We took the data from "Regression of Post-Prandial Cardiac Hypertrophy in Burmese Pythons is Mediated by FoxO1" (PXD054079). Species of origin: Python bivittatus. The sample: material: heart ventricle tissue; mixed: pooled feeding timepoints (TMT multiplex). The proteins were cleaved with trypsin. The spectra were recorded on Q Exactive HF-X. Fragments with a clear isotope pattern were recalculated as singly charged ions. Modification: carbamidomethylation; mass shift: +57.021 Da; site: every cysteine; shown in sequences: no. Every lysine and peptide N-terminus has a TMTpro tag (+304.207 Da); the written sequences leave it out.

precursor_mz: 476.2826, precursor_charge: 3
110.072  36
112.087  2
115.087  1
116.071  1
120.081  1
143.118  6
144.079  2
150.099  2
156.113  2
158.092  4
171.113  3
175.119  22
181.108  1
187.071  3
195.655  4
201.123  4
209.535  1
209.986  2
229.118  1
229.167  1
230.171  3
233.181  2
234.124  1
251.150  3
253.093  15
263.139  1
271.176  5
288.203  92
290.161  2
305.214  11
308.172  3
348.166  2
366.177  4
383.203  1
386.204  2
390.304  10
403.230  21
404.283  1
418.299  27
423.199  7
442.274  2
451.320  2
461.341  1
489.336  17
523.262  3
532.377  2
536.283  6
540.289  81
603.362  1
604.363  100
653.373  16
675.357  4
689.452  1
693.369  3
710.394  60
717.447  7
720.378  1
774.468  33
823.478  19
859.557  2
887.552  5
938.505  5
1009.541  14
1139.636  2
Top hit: IADIGLHDLR (confidence 99%)
Precursor error: -0.3 ppm | Share of listed intensity explained: 92% | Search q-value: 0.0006 | Source protein: Canalicular multispecific organic anion transporter 2 isoform X1 (ABCC3, A0A9F2R112) | Residues: 1355-1364
Annotation:
ion	m/z
y(1)	175.119
y(2)	288.203
y(3)	403.230
y(4)	540.289
y(5)	653.373
y(6)	710.394
y(7)	823.478
y(8)	938.505
y(9)	1009.541
b(1)	418.299
b(2)	489.336
b(3)	604.363
b(4)	717.447
b(5)	774.468
b(6)	887.552
b(8)	1139.636
y(1)-NH3	158.092
y(2)-NH3	271.176
y(3)-NH3	386.204
y(4)-NH3	523.262
y(6)-NH3	693.369
a(1)	390.304
a(2)	461.341
a(4)	689.452
a(6)	859.557
int. IG-CO	143.118
int. IG	171.113
int. AD	187.071
int. DI-CO	201.123
int. DI	229.118
int. LH	251.150
int. HD	253.093
int. GLH	308.172
int. LHD	366.177
int. GLHD	423.199
immonium H	110.072
immonium R-NH3	112.087
cleaved tag	305.214